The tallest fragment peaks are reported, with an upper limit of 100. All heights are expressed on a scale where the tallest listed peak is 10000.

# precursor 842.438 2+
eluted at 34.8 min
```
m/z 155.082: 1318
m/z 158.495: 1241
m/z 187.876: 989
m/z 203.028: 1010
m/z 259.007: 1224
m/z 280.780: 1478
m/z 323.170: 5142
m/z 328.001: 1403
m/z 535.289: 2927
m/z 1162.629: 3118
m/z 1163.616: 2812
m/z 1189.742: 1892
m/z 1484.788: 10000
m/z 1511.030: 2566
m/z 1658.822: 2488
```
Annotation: 323.170 = int(PPQ); 535.289 = y4; 1162.629 = y10; 1484.788 = y13
Top hit: QAPPQPLSQTTPYQK (confidence 0.60) / anything else (confidence 0.40)

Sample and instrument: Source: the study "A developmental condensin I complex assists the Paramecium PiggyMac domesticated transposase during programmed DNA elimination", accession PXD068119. Organism of origin: Paramecium tetraurelia. The enzyme used for digestion was trypsin. The peptides were measured on timsTOF Pro 2.